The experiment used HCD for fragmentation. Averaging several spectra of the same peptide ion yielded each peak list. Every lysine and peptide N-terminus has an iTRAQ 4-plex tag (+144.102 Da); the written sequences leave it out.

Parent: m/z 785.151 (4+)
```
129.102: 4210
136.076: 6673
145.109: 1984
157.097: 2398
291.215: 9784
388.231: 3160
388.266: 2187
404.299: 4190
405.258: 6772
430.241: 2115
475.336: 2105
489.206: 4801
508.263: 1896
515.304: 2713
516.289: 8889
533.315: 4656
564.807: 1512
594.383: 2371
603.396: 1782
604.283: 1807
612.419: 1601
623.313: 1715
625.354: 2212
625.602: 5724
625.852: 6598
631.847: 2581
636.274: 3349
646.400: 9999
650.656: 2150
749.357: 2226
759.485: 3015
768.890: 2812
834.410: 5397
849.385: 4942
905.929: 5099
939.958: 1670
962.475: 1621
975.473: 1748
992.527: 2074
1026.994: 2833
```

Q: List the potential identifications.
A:
1. NDDFISNDDKMNLLEYYLLQNK, probability 99%

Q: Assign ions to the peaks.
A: 291.22 [y1], 405.26 [y2], 533.32 [y3], 646.40 [y4], 759.49 [y5], 489.21 [b3], 636.27 [b4], 749.36 [b5], 849.39 [b12++], 905.93 [b13++], 962.48 [b14++], 1026.99 [b15++], 388.23 [y2-NH3], 515.30 [y3-H2O], 516.29 [y3-NH3], 136.08 [Y immonium], 145.11 [whole tag]